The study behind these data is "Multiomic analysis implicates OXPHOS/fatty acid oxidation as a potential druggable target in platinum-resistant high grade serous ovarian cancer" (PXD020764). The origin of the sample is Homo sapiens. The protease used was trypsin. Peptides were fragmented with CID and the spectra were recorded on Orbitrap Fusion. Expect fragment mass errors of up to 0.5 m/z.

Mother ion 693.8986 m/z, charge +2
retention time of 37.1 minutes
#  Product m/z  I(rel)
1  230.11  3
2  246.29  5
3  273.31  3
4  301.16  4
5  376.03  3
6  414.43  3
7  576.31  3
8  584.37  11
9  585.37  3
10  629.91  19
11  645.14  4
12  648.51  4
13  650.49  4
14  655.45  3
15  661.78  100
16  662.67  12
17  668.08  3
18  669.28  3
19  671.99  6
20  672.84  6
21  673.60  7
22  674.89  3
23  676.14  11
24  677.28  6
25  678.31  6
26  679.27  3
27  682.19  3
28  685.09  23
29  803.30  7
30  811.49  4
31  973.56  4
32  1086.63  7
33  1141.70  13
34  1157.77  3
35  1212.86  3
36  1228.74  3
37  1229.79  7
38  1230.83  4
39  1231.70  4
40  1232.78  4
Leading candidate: [TMT6plex]-ALK[Acetyl]LNSNEAR
Chance of being right: 99%
Alternative assignments: none found
Formula: C56[13C]4H104N17[15N]O19
Precursor mass error: -0.2 ppm
Bonds covered: 5 of 9
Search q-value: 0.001
Source protein: DNA-dependent protein kinase catalytic subunit (PRKDC, P78527)
Residues: 3453-3462
Protein's organism: Homo sapiens
Stretches of unproven order: L4-N5, S6-E8, A9-R10
Peak annotations:
246.29	y2
273.31	a1
301.16	b1
414.43	b2
576.31	y5
584.37	b3
585.37	b3 13C
685.09	precursor-H2O++
803.30	y7
811.49	b5
973.56	y8
1086.63	y9
1141.70	b8